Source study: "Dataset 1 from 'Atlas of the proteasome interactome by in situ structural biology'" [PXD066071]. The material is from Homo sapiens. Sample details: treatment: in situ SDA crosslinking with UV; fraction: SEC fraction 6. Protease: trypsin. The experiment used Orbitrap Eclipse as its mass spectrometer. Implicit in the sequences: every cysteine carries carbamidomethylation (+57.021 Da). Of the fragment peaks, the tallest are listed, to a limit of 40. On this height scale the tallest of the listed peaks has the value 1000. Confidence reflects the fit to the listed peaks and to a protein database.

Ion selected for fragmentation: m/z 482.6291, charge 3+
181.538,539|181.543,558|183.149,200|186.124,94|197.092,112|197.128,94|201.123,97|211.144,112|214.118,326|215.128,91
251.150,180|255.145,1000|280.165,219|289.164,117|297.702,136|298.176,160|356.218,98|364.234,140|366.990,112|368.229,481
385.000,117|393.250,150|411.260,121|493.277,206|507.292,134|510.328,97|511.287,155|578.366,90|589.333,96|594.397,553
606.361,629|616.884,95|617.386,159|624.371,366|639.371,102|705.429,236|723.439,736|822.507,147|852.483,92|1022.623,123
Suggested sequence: VNPLSLVEIILHV
Reliability: 99%
Mods: none | Precursor error: +0.1 ppm | Bonds covered: 8 of 12 | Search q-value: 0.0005 | Protein match: 26S proteasome non-ATPase regulatory subunit 13 (PSMD13, Q9UNM6) | Location: 71-83
Peaks accounted for: 183.149 = internal PL-CO; 186.124 = a2; 197.092 = b2-NH3; 201.123 = internal LS; 211.144 = internal PL; 214.118 = b2; 251.150 = internal LH; 255.145 = y2; 280.165 = internal PLS-H2O; 297.702 = y5^2+; 298.176 = internal PLS; 356.218 = internal EII; 364.234 = internal ILH; 368.229 = y3; 411.260 = internal PLSL; 493.277 = b5-H2O; 510.328 = internal PLSLV; 511.287 = b5; 594.397 = y5; 606.361 = b6-H2O; 616.884 = y11^2+; 624.371 = b6; 639.371 = internal PLSLVE; 705.429 = b7-H2O; 723.439 = b7; 822.507 = y7; 852.483 = b8; 1022.623 = y9